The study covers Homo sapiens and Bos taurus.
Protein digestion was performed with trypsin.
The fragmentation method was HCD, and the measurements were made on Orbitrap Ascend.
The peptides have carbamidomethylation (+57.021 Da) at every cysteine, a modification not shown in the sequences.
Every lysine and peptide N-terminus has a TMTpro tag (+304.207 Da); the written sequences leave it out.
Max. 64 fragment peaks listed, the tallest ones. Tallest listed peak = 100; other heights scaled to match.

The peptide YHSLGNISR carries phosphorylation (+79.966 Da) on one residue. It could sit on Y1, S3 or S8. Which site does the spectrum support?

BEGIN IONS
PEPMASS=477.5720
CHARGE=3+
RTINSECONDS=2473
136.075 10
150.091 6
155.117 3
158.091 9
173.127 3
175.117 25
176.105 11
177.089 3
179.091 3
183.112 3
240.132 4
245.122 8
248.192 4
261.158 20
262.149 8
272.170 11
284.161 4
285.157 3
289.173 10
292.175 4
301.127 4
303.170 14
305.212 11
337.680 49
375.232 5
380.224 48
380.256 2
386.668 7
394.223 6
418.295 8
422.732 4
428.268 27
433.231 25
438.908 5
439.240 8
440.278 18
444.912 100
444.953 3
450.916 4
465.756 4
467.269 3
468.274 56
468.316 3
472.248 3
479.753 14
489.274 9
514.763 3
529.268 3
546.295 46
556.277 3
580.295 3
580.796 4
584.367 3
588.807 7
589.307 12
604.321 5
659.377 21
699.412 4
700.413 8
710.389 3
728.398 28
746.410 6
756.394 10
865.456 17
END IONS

site: S3 | peptide: YHS(ph)LGNISR. S3, not Y1, is consistent with b2^2+ at 303.170 and b1 at 468.274. S3 accounts for y4 at 489.274, y5 at 546.295 and y6 at 659.377, which S8 cannot do.

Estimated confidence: 0.99
Ions assigned: 136.08 imm(Y) | 158.09 y1-17 | 175.12 y1 | 245.12 y2-17 | 262.15 y2 | 303.17 b2^2+ | 305.21 tag ion | 337.68 b3-98^2+ | 375.23 y3 | 386.67 b3^2+ | 394.22 b4-98^2+ | 422.73 b5-98^2+ | 433.23 y8-98^2+ | 440.28 a1 | 444.91 precursor-98^3+ | 468.27 b1 | 472.25 y4-17 | 479.75 b6-98^2+ | 489.27 y4 | 529.27 y5-17 | 546.30 y5 | 659.38 y6 | 728.40 y7-98 | 865.46 y8-98